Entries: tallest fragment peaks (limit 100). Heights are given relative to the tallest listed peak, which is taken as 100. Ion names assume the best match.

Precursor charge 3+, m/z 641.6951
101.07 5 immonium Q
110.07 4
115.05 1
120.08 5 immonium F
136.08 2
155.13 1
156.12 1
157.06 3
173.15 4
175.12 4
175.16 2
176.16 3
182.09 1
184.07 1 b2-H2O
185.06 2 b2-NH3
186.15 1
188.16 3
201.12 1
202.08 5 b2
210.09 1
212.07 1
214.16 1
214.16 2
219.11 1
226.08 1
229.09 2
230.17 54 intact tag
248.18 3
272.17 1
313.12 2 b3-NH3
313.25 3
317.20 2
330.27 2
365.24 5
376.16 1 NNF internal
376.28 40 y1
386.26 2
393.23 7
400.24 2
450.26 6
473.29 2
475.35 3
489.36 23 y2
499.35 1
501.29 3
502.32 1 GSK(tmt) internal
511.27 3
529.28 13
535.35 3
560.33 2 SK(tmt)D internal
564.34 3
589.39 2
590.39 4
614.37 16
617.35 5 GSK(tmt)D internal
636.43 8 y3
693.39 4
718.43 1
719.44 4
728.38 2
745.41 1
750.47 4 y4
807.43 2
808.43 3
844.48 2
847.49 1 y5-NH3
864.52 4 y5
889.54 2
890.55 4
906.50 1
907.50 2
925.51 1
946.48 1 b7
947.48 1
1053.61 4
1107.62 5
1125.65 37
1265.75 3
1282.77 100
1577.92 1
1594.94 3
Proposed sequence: SNQGSK(tmt)DLNNFIK(tmt) (prob. 99%)
Mods: a TMT 6/10/11-plex tag on K6 and a TMT 6/10/11-plex tag on K13; Monoisotopic mass: 1922.0627 Da; Error: +0.4 ppm; Intensity explained: 34%; Bonds covered: 7 of 12; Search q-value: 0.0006; Protein's organism: Homo sapiens; Neutral mass: 1922.063 Da; Stretches of unproven order: S1-N2, Q3-D7

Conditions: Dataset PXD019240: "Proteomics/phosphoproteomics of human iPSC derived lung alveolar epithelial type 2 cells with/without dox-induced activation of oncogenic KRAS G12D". Organism: Homo sapiens. The sample: strain: iPSC line with NKX2-1 GFP and SFTPC tdTomato reporters; material: iPSC-derived alveolar epithelial type 2 cells; genotype: doxycycline-inducible KRAS G12D in AAVS1; extract: whole proteome; tmt mix: doxycycline vs vehicle. The proteins were cleaved with trypsin. The data come from Q Exactive HF-X. Multiply charged fragments may be listed at their singly charged m/z, since the data were charge-deconvoluted.